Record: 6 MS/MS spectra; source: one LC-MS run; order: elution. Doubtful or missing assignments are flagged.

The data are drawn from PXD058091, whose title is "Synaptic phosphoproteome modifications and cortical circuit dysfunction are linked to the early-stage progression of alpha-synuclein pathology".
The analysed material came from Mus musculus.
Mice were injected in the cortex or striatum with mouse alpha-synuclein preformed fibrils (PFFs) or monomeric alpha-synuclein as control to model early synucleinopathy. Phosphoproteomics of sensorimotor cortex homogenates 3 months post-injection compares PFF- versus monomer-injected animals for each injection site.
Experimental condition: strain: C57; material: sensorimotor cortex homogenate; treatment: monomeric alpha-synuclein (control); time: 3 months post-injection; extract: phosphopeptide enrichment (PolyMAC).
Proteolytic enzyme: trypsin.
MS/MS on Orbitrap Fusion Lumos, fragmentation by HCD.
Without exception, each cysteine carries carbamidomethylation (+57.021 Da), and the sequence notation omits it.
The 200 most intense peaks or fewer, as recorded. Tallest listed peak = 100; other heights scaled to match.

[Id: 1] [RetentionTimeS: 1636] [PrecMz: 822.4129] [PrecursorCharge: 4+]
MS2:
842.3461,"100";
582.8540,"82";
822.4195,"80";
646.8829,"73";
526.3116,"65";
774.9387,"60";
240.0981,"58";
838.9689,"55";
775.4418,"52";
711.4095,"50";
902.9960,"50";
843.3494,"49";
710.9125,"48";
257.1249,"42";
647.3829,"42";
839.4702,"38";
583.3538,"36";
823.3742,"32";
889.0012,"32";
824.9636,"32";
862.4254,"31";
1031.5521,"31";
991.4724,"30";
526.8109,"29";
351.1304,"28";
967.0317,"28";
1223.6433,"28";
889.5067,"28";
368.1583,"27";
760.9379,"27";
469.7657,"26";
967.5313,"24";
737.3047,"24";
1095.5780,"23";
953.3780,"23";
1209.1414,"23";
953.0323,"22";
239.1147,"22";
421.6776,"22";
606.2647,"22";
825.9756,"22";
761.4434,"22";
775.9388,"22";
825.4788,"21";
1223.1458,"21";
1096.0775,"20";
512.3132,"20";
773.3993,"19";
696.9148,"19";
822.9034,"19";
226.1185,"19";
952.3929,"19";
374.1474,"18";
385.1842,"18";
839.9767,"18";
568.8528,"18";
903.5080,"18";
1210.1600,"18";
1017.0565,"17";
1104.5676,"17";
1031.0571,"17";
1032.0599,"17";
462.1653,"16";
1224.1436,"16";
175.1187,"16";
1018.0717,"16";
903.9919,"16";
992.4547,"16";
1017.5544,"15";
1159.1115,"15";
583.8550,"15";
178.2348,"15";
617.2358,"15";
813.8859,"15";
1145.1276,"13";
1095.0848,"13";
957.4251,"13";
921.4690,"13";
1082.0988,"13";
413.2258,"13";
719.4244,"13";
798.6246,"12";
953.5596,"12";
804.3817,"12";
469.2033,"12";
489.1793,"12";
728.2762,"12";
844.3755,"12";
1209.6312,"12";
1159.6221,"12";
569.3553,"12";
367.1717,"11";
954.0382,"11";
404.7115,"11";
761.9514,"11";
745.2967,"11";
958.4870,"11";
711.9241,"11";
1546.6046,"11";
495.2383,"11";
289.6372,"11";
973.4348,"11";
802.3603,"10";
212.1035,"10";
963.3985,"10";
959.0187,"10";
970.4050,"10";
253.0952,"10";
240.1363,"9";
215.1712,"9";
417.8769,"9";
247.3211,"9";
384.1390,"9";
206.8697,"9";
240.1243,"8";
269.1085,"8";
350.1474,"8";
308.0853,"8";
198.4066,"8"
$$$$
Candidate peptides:
1) RRQQQQLLIQQQQQQQQQQPQQN[+0.9840]HMS | very likely
Modifications: deamidation on N23
Calculated monoisotopic mass: 3285.6134 Da
Organism: Mus musculus
Residues whose order the peaks leave open: R1-Q6, H24-S26
Fragment matches:
mz,ion
226.1185,int QP
253.0952,int N[+0.9840]H
257.1249,int QQ
269.1085,int HM
374.1474,y3
385.1842,int QQQ
404.7115,b6-NH3^2
413.2258,b6^2
421.6776,y7^2
469.2033,int PQQN[+0.9840]
469.7657,b7^2
489.1793,y4
526.3116,b8^2
526.8109,b8^2 iso1
582.8540,b9^2
583.3538,b9^2 iso1
583.8550,b9^2 iso2
606.2647,int PQQN[+0.9840]H
617.2358,y5
646.8829,b10^2
647.3829,b10^2 iso1
710.9125,b11^2
711.4095,b11^2 iso1
728.2762,y6-NH3
737.3047,int PQQN[+0.9840]HM
745.2967,y6
774.9387,b12^2
775.4418,b12^2 iso1
775.9388,b12^2 iso2
838.9689,b13^2
839.4702,b13^2 iso1
839.9767,b13^2 iso2
842.3461,y7
843.3494,y7 iso1
902.9960,b14^2
952.3929,y8-H2O
967.0317,b15^2
967.5313,b15^2 iso1
970.4050,y8
1031.0571,b16^2
1031.5521,b16^2 iso1
1032.0599,b16^2 iso2
1095.0848,b17^2
1095.5780,b17^2 iso1
1096.0775,b17^2 iso2
1159.1115,b18^2
1159.6221,b18^2 iso1
1223.1458,b19^2
1223.6433,b19^2 iso1
1224.1436,b19^2 iso2

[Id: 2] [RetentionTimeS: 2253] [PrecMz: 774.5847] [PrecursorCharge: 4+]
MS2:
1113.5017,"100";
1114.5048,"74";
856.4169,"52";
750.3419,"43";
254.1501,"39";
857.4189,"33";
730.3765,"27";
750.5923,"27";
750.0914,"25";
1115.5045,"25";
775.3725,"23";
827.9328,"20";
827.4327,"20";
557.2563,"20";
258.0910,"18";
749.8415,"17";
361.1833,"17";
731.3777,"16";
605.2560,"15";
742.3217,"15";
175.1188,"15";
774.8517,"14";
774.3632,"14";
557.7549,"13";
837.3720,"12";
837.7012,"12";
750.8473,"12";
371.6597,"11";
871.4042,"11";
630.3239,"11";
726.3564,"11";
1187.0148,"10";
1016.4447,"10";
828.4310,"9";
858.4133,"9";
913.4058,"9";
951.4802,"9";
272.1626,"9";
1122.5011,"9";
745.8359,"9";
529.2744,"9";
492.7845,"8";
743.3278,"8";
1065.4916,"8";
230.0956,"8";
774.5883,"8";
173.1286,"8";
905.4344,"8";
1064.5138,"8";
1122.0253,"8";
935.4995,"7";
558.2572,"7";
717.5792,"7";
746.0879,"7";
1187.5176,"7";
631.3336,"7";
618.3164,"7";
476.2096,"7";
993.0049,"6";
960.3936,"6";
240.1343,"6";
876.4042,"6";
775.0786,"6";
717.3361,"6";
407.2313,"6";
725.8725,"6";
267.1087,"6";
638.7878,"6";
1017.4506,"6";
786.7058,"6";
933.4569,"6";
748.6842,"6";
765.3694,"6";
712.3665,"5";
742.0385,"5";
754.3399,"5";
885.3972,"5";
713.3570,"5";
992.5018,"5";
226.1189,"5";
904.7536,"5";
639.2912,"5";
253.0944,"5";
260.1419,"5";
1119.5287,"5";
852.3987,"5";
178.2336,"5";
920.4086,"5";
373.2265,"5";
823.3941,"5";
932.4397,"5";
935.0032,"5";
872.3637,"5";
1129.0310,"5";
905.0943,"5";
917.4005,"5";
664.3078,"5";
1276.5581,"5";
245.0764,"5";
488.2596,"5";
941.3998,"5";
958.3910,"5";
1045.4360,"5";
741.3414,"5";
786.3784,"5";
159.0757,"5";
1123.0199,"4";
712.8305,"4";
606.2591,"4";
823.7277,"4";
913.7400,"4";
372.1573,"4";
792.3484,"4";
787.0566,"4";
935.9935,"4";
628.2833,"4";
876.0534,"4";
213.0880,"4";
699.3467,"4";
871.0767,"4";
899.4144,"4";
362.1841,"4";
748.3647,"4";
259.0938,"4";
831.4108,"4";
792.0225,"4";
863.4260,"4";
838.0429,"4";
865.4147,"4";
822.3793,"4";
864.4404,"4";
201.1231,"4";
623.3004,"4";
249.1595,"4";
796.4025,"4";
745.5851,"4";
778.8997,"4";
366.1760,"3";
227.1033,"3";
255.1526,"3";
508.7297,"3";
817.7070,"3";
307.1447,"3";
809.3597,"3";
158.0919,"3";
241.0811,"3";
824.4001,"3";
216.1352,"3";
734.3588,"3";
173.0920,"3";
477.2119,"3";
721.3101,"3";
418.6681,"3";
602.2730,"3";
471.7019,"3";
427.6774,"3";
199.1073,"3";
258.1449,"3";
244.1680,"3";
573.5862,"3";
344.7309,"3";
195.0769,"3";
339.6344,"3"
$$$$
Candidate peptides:
1) MKLDHELS[+79.9663]LDRESEAGTGSSEHEDGER as its M+1 isotope | long shot
2) MKLDHELSLDRES[+79.9663]EAGTGSSEHEDGER as its M+1 isotope | long shot
3) MKLDHELSLDRESEAGT[+79.9663]GSSEHEDGER as its M+1 isotope | long shot
4) MKLDHELSLDRESEAGTGS[+79.9663]SEHEDGER as its M+1 isotope | long shot
Localization is not certain.
Organism: Mus musculus
Fragment matches, assuming the first:
mz,ion
158.0919,y1-NH3
175.1188,y1
230.0956,y4-NH3^2
260.1419,b2
361.1833,y3
362.1841,y3 iso1
371.6597,y6^2
373.2265,b3
476.2096,y4
477.2119,y4 iso1
488.2596,b4
605.2560,y5
606.2591,y5 iso1
742.3217,y6
743.3278,y6 iso1
749.8415,parent-H3PO4^4
750.0914,parent-H3PO4^4 iso1
750.3419,parent-H3PO4^4 iso2
750.5923,parent-H3PO4^4 iso3
809.3597,b13-NH3^2
958.3910,y8
1016.4447,b8-H2O
1017.4506,b8-H2O iso1
1045.4360,y9

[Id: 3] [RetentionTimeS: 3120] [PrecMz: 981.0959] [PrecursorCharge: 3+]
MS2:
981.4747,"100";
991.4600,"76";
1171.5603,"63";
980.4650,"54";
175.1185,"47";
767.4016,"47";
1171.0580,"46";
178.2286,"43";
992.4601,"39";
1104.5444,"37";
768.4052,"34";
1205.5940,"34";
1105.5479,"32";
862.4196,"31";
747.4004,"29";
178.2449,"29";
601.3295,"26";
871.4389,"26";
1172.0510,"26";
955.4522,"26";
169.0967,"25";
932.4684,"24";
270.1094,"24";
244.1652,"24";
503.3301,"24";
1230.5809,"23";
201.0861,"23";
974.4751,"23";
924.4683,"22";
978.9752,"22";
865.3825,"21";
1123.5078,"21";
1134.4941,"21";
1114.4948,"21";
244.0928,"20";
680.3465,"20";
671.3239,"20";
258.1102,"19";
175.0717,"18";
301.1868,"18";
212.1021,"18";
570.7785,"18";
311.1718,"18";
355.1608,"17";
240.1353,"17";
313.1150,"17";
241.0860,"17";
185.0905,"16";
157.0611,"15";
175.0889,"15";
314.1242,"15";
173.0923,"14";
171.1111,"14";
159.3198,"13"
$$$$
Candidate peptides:
1) SSS[+79.9663]SVQLMESSESTNTTIEDEDTKVR as its M+1 isotope | long shot
2) SSSS[+79.9663]VQLMESSESTNTTIEDEDTKVR as its M+1 isotope | long shot
3) SSSSVQLMESSES[+79.9663]TNTTIEDEDTKVR as its M+1 isotope | long shot
4) SSSSVQLMESS[+79.9663]ESTNTTIEDEDTKVR as its M+1 isotope | long shot
Localization is not certain.
Fragment matches, assuming the first:
mz,ion
157.0611,b2-H2O
175.0717,b2
175.1185,y1
244.0928,b3-H3PO4
503.3301,y4
601.3295,y5-NH3
671.3239,b7-H3PO4
747.4004,y6
862.4196,y7
991.4600,y8
992.4601,y8 iso1
1104.5444,y9
1105.5479,y9 iso1
1134.4941,y20-NH3^2
1205.5940,y10

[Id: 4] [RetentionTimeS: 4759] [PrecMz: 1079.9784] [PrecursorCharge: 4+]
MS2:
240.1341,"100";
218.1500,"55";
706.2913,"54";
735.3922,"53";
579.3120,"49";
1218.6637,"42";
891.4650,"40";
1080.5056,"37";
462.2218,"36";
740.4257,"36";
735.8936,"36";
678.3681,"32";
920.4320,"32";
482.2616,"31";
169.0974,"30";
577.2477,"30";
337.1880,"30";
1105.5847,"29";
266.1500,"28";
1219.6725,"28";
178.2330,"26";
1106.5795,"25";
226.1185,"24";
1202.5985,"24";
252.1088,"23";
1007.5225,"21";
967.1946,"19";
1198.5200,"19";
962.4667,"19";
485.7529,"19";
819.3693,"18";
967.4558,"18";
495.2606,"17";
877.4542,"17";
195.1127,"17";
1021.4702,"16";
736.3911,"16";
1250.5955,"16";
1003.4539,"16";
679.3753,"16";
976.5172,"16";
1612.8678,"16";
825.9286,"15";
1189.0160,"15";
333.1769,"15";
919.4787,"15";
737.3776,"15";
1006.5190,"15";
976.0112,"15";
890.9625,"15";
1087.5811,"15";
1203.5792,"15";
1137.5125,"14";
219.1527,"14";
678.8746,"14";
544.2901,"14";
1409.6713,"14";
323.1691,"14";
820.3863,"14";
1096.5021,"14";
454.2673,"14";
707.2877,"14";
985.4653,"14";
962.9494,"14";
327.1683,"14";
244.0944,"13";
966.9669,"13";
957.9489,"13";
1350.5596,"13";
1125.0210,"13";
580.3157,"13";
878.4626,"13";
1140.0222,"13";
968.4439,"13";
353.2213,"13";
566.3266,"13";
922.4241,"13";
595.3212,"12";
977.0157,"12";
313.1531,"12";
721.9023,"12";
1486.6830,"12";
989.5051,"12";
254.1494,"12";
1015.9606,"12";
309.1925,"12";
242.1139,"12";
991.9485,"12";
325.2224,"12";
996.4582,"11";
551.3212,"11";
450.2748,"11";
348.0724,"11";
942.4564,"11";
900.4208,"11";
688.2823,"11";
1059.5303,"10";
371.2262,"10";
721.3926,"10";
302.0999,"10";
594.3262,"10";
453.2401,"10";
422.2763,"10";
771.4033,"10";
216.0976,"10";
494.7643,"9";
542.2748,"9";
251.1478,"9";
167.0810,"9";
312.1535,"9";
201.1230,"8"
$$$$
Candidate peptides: no confident match

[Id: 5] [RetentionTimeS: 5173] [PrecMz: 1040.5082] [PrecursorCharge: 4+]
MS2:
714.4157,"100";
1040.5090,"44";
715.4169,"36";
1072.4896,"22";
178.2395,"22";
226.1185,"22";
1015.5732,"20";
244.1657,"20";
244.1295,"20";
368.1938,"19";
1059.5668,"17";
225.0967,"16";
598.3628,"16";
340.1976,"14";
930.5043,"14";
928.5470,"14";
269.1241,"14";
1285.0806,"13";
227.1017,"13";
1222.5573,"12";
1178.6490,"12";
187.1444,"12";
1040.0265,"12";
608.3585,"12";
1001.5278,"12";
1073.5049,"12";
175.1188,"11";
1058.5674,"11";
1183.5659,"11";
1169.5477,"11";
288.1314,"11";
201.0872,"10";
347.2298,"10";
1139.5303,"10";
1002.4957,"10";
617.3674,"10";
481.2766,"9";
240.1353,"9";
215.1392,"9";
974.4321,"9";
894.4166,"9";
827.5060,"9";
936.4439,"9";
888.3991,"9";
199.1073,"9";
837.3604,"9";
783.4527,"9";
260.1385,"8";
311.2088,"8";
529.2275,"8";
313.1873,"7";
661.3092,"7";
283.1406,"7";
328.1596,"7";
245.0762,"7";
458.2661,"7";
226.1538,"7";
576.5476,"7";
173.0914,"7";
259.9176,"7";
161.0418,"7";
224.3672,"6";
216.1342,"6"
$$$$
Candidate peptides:
1) AATITGTLSRIS[+79.9663]LNDDEEEKGTNPEGLSYSTLPGNVISK as its M+1 isotope | long shot
2) AATITGTLS[+79.9663]RISLNDDEEEKGTNPEGLSYSTLPGNVISK as its M+1 isotope | long shot
3) AATITGTLSRISLNDDEEEKGT[+79.9663]NPEGLSYSTLPGNVISK as its M+1 isotope | long shot
4) AATITGT[+79.9663]LSRISLNDDEEEKGTNPEGLSYSTLPGNVISK as its M+1 isotope | long shot
Localization is not certain.
Fragment matches, assuming the first:
mz,ion
215.1392,y4-NH3^2
216.1342,a3
226.1185,b3-H2O
244.1295,b3
269.1241,int PGN
347.2298,y3
368.1938,int PGNV
458.2661,b5
481.2766,int PGNVI
617.3674,y6
714.4157,y7
715.4169,y7 iso1
827.5060,y8
928.5470,y9
1015.5732,y10
1178.6490,y11
1183.5659,b22-NH3^2

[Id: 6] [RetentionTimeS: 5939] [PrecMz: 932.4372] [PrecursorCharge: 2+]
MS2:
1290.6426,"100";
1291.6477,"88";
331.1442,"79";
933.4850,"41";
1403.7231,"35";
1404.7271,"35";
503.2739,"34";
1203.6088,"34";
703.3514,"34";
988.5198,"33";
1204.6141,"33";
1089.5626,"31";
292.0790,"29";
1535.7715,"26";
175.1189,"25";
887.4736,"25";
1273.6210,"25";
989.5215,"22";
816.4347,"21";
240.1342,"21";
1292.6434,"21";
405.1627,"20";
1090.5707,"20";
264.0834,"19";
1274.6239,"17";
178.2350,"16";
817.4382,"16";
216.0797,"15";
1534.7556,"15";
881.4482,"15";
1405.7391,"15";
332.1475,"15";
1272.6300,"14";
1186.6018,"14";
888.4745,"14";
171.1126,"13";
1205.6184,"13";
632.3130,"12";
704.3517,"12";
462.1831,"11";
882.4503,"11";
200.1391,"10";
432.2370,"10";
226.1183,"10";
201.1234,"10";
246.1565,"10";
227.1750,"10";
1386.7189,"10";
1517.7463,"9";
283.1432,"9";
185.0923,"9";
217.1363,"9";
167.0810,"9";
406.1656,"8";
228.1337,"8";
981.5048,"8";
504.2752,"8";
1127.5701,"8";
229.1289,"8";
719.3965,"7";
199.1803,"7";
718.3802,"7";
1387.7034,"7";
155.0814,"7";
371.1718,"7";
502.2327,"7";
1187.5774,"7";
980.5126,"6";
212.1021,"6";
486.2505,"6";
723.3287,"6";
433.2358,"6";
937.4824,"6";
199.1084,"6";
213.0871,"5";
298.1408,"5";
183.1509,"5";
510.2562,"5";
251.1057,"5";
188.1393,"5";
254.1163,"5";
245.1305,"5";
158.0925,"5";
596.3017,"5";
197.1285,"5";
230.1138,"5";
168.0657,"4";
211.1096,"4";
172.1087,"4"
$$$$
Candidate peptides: not identified